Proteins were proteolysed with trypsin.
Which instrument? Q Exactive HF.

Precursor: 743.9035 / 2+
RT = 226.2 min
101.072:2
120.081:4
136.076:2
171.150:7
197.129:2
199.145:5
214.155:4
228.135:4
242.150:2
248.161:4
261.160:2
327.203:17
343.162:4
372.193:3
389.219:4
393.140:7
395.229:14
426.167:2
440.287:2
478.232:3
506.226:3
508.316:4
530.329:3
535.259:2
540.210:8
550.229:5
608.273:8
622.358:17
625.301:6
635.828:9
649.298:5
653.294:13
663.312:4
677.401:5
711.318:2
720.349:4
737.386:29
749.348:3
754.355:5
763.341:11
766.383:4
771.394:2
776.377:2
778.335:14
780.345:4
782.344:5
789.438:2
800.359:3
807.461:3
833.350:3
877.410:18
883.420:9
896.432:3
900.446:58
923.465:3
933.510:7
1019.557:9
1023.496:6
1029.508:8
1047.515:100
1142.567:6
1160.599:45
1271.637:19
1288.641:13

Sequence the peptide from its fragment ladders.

Since the precursor at m/z 743.9035 has charge 2+, its neutral mass is 1485.792 Da.

Starting from water plus a proton (19.018), the y series reads from the C-terminus:
y2 248.161: +229.143 = a mass that would fit K + T
y3 395.229: +147.068 = F
y4 508.316: +113.087 = L/I
y5 622.358: +114.042 = N
y6 737.386: +115.028 = D
y7 900.446: +163.060 = Y
y8 1047.515: +147.069 = F
y9 1160.599: +113.084 = L/I
Last y -> MH+ (whole peptide): 326.20 = residues left unassigned

For the b series, read from the N-terminus and start from a proton (1.007):
b2 199.145: +198.138 = maybe V + V
b3 327.203: +128.058 = Q
b4 440.287: +113.084 = L/I

What the steps support is [198.138 Da]QLFYDNLF[229.143 Da]; they leave the rest open. Each L may be isoleucine.

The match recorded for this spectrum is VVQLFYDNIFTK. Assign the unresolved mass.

- VV: calculated 198.137, observed 198.138
- TK: calculated 229.143, observed 229.143
The whole peptide comes to 1485.787 Da, against 1485.792 measured.

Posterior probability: 99%
Fragment annotation: 248.161 y2, 395.229 y3, 508.316 y4, 622.358 y5, 737.386 y6, 900.446 y7, 1047.515 y8, 1160.599 y9, 199.145 b2, 327.203 b3, 440.287 b4, 883.420 y7-NH3, 1029.508 y8-H2O, 1271.637 y10-NH3, 635.828 y10-H2O^2+, 171.150 a2, 214.155 int(QL-CO), 228.135 int(VQ), 242.150 int(QL), 261.160 int(LF), 343.162 int(DNI), 389.219 int(QLF), 393.140 int(YDN), 426.167 int(FYD), 506.226 int(YDNI), 540.210 int(FYDN), 101.072 imm(Q), 120.081 imm(F), 136.076 imm(Y)